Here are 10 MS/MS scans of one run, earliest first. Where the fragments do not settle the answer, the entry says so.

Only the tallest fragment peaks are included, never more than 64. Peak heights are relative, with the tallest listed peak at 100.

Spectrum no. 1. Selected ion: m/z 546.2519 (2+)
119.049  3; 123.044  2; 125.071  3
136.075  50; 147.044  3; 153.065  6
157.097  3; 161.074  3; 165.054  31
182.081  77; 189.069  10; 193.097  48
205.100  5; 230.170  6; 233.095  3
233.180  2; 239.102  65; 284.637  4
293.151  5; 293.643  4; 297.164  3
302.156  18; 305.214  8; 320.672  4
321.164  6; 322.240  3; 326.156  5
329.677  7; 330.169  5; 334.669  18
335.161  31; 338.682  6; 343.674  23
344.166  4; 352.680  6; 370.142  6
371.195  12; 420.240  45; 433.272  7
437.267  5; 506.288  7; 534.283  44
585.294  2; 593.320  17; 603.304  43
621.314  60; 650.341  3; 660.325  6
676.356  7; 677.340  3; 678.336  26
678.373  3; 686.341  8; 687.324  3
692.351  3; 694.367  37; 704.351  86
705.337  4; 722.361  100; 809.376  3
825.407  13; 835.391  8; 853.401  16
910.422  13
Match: [TMTpro]-DNSTMGY
Probability: 99%
Precursor error: -3.0 ppm
Fragment assignments: {"136.075": "immonium Y", "161.074": "internal MG-CO", "182.081": "y1", "189.069": "internal MG", "205.100": "internal TM-CO", "233.095": "internal TM", "239.102": "y2", "305.214": "tag ion", "370.142": "y3", "420.240": "b1", "506.288": "a2", "534.283": "b2", "593.320": "a3", "603.304": "b3-H2O", "621.314": "b3", "694.367": "a4", "704.351": "b4-H2O", "705.337": "b4-NH3", "722.361": "b4", "825.407": "a5", "835.391": "b5-H2O", "853.401": "b5", "910.422": "b6"}

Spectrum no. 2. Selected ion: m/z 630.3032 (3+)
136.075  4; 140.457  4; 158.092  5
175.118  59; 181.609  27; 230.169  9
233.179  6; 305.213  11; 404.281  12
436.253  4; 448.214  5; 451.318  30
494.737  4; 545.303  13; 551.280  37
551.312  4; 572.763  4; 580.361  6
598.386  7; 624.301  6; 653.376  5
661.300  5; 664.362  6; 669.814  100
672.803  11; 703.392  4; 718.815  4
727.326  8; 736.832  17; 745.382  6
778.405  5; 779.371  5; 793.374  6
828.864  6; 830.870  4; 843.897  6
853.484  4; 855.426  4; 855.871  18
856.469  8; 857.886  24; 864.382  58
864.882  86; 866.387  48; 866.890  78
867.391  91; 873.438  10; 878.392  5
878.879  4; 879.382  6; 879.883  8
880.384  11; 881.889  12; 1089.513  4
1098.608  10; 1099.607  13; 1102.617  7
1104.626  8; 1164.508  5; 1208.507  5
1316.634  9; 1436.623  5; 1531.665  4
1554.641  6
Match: [TMTpro]-MDLNSEQAEQLER and a sodium ion in place of a proton (+21.982 Da), position not fixed by the fragments
Probability: 90%
Fragment assignments: {"158.092": "y1-NH3", "175.118": "y1", "305.213": "tag ion", "436.253": "b1", "545.303": "y4", "551.280": "b2", "624.301": "precursor-H2O^3", "661.300": "y11-NH3^2", "664.362": "b3", "669.814": "y11^2", "718.815": "y12-NH3^2", "727.326": "y12^2", "745.382": "y6", "778.405": "b4", "855.426": "y7-H2O", "873.438": "y7", "1208.507": "y10-NH3", "1436.623": "y12-NH3"}

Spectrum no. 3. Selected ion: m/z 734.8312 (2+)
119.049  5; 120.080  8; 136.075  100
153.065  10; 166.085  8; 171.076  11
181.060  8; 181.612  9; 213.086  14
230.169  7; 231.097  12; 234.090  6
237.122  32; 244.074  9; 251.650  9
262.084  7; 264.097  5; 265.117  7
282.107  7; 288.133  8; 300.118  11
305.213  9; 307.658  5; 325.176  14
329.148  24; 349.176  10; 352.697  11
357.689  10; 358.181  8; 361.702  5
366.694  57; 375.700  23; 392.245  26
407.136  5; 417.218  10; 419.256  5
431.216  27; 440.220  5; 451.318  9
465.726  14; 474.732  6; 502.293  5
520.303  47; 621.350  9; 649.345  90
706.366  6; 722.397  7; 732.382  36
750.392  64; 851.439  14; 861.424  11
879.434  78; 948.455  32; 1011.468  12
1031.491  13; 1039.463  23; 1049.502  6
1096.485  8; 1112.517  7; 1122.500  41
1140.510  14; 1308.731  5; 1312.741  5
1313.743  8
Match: [TMTpro]-SQETEC[Carbamidomethyl]TYF
Probability: 99%
Precursor error: -2.3 ppm
Fragment assignments: {"120.080": "immonium F", "136.075": "immonium Y", "166.085": "y1", "213.086": "internal ET-H2O", "231.097": "internal ET", "234.090": "internal C[Carbamidomethyl]T-CO", "237.122": "internal TY-CO", "244.074": "internal C[Carbamidomethyl]T-H2O", "262.084": "internal C[Carbamidomethyl]T", "265.117": "internal TY", "305.213": "tag ion", "329.148": "y2", "392.245": "b1", "502.293": "b2-H2O", "520.303": "b2", "621.350": "a3", "649.345": "b3", "722.397": "a4", "732.382": "b4-H2O", "750.392": "b4", "851.439": "a5", "861.424": "b5-H2O", "879.434": "b5", "1011.468": "a6", "1039.463": "b6", "1112.517": "a7", "1122.500": "b7-H2O", "1140.510": "b7"}

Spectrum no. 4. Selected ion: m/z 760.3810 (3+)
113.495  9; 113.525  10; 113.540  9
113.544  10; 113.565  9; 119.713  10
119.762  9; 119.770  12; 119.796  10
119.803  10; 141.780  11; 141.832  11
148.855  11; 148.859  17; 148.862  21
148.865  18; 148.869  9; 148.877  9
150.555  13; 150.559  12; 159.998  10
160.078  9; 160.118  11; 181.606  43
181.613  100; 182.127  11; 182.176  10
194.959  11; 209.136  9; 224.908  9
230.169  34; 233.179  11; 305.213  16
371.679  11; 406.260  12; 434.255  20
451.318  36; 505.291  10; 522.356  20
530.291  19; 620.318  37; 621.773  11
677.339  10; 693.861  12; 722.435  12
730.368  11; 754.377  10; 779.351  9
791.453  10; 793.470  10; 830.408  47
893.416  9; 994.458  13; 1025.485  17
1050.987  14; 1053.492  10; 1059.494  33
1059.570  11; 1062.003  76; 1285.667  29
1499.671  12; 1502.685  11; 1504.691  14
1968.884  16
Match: not identified

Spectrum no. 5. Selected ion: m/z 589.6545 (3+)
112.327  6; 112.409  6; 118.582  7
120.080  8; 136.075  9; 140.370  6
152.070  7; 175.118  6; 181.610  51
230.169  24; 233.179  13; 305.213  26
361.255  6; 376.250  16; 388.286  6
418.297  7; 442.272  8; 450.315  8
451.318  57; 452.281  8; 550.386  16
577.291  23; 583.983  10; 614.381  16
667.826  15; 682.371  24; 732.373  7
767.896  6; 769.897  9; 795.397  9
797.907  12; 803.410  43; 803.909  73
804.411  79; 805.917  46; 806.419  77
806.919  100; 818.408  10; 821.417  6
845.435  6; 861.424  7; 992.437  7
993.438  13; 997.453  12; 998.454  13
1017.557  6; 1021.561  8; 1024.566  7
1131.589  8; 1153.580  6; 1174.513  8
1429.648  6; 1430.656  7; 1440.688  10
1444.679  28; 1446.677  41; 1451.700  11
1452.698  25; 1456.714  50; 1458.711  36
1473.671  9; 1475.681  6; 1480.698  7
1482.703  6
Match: not identified

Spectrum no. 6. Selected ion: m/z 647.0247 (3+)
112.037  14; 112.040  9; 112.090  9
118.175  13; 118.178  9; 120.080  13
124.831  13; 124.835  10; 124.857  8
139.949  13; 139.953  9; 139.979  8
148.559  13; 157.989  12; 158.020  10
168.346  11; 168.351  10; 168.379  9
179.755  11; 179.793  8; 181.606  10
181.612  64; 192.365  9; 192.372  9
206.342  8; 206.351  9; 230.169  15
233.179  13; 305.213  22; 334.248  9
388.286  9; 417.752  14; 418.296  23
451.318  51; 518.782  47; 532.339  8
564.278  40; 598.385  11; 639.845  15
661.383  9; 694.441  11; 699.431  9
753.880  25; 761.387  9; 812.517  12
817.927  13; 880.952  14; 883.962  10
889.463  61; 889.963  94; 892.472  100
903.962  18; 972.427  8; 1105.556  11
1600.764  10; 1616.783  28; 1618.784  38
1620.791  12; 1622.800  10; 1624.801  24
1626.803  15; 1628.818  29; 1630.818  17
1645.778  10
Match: [TMTpro]-LNELESDLTFK[TMTpro] with a sodium ion in place of a proton (+21.982 Da); the site is not settled
Probability: 90%
Fragment assignments: {"120.080": "immonium F", "305.213": "tag ion", "418.296": "b1", "451.318": "y1", "518.782": "y6^2", "532.339": "b2", "598.385": "y2", "639.845": "y8^2", "661.383": "b3", "699.431": "y3", "761.387": "y10^2", "812.517": "y4"}

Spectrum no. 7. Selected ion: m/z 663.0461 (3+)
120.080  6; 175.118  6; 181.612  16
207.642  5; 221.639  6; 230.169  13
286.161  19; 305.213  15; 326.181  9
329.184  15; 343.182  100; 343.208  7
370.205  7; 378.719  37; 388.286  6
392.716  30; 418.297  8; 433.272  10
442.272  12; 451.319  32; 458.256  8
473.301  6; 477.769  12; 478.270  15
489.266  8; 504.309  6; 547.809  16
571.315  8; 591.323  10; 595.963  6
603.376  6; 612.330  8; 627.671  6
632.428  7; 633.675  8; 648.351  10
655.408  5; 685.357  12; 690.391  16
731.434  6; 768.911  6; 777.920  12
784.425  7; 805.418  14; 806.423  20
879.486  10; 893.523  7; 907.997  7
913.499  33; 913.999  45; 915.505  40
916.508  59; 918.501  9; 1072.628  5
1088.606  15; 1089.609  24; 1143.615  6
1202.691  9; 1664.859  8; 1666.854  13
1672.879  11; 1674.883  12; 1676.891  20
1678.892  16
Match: [TMTpro]-QAVQILDELAEK[TMTpro] plus a sodium ion in place of a proton (+21.982 Da), site not determined
Probability: 40%
Fragment assignments: {"305.213": "tag ion", "433.272": "b1", "451.319": "y1", "458.256": "y5^2", "504.309": "b2", "603.376": "b3", "731.434": "b4", "915.505": "y5", "1072.628": "b7", "1143.615": "y7"}

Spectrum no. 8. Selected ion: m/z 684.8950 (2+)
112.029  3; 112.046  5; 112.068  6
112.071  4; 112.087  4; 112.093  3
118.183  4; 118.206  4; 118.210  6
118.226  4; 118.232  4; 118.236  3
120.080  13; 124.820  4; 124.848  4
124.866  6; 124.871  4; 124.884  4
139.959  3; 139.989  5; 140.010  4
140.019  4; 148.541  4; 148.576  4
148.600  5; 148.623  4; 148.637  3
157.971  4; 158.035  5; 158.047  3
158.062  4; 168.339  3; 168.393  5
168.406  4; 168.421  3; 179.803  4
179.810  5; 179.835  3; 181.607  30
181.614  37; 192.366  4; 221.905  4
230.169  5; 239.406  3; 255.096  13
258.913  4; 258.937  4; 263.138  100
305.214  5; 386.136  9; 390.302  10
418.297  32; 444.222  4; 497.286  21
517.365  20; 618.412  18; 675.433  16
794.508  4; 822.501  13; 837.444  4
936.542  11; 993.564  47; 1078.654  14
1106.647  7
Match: [TMTpro]-IVTGFNGIPF
Probability: 99%
Precursor error: -1.4 ppm
Fragment assignments: {"120.080": "immonium F", "263.138": "y2", "305.214": "tag ion", "390.302": "a1", "418.297": "b1", "517.365": "b2", "618.412": "b3", "675.433": "b4", "794.508": "a5", "822.501": "b5", "936.542": "b6", "993.564": "b7", "1078.654": "a8", "1106.647": "b8"}

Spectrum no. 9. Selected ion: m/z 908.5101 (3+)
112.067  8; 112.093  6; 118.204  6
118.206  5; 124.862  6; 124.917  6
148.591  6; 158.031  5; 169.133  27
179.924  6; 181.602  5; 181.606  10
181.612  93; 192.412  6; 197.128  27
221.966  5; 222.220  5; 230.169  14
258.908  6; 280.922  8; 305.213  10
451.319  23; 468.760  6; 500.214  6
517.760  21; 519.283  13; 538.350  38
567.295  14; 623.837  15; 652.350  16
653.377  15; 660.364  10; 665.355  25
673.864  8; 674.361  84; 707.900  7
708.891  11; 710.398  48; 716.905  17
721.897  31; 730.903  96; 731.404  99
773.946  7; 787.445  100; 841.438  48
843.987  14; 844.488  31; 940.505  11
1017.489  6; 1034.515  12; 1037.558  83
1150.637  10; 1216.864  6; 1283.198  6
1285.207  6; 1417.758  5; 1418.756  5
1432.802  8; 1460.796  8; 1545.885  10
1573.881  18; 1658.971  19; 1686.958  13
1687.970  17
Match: [TMTpro]-AGSNREDVLTLLLPVMGDSK[TMTpro]
Probability: 99%
Precursor error: -3.7 ppm
Fragment assignments: {"169.133": "internal PV-CO", "197.128": "internal PV", "305.213": "tag ion", "451.319": "y1", "500.214": "internal PVMGD", "517.760": "b7^2", "519.283": "y7^2", "538.350": "y2", "567.295": "b8^2", "623.837": "b9^2", "653.377": "y3", "665.355": "b10-H2O^2", "674.361": "b10^2", "710.398": "y4", "721.897": "b11-H2O^2", "730.903": "b11^2", "731.404": "b11^2 iso1", "787.445": "b12^2", "841.438": "y5", "843.987": "b13^2", "940.505": "y6", "1017.489": "b7-NH3", "1034.515": "b7", "1037.558": "y7", "1150.637": "y8", "1432.802": "a11", "1460.796": "b11", "1545.885": "a12", "1573.881": "b12", "1658.971": "a13", "1686.958": "b13", "1687.970": "b13 iso1"}

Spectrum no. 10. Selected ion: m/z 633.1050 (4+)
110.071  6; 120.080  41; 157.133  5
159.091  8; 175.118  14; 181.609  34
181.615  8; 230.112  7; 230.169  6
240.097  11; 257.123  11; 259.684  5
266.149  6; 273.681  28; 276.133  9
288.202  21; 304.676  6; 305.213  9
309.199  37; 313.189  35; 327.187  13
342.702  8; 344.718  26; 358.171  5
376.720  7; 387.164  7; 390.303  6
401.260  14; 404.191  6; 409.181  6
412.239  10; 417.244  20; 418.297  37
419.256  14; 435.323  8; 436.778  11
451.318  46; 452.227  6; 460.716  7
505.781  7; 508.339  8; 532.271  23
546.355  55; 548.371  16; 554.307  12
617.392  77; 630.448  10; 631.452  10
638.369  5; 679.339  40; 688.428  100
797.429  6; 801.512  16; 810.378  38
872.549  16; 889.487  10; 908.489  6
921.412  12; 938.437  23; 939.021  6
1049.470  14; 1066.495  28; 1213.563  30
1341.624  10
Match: [TMTpro]-NPHVALYALEVMESVVK[TMTpro] with a sodium ion in place of a proton (+21.982 Da); the site is not settled
Probability: 30%
Fragment assignments: {"110.071": "immonium H", "305.213": "tag ion", "327.187": "b3^2", "376.720": "b4^2", "412.239": "b5^2", "419.256": "b1", "451.318": "y1", "797.429": "y11^2", "889.487": "y13^2", "939.021": "y14^2"}

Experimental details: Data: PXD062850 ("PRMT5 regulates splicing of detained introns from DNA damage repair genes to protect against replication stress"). The sample analysed here came from Homo sapiens. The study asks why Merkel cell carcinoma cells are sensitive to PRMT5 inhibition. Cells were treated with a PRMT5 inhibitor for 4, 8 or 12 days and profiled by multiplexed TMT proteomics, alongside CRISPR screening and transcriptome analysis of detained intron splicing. The sample: material: Merkel cell carcinoma cells. The sample was digested using trypsin. The instrument in this experiment was Orbitrap Eclipse; ions were fragmented by HCD.